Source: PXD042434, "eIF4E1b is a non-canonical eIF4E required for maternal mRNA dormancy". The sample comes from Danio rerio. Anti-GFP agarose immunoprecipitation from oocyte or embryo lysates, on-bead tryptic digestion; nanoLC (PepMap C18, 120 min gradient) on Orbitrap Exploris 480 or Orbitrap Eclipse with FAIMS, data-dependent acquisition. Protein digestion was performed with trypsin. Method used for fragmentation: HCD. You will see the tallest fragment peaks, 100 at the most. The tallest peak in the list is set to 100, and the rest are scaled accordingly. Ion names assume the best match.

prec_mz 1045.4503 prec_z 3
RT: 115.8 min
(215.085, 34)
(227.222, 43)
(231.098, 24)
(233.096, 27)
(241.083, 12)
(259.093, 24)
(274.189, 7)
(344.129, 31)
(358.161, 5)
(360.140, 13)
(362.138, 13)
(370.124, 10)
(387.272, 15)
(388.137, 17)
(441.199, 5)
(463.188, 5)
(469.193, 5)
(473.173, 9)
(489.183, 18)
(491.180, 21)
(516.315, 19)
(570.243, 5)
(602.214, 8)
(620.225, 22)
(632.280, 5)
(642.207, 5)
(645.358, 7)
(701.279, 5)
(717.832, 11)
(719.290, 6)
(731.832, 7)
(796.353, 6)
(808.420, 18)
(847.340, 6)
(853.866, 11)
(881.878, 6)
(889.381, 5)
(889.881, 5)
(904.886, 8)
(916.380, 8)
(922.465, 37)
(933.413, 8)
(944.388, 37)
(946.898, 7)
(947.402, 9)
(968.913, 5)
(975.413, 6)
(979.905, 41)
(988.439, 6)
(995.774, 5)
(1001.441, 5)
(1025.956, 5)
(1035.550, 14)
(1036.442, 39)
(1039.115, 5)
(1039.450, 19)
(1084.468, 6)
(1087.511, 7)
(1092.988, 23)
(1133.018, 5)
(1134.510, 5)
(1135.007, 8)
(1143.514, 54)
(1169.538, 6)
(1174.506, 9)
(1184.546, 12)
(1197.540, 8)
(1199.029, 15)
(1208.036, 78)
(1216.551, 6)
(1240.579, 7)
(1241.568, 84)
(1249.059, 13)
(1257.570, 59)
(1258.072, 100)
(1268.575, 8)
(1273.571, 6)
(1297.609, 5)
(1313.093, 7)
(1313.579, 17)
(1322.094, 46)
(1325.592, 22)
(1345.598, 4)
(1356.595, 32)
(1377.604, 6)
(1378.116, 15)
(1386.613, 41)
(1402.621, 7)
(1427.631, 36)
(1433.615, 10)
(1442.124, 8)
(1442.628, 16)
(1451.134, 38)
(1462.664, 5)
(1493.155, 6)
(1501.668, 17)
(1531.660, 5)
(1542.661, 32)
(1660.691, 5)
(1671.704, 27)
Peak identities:
- 1258.072: y22^2
- 1241.568: y10
- 922.465: y7
- 215.085: b2-H2O
- 344.129: b3-H2O
- 233.096: b2
- 620.225: b5
- 491.180: b4
- 1039.450: precursor-H2O^3
- 516.315: y4
- 808.420: y6
- 489.183: internal TEEE
- 388.137: internal EEE
- 1313.579: y23-H2O^2
- 1442.628: y25-H2O^2
- 387.272: y3
- 1035.550: y8
- 1249.059: y22-H2O^2
- 362.138: b3
- 360.140: internal TEE
- 1184.546: y9
- 370.124: internal EEE-H2O
- 947.402: b17^2
- 473.173: b4-H2O
- 602.214: b5-H2O
- 1135.007: y20-H2O^2
- 916.380: y15^2
- 274.189: y2
- 645.358: y5
- 719.290: b6
- 1493.155: y26-H2O^2
- 463.188: a4
- 701.279: b6-H2O
- 358.161: internal EEV
Top candidate: MTEEEVETLLAGHEDANGC[+45.9877]INYEELVR + an aluminium ion in place of three protons (+23.958 Da) (site open) 40%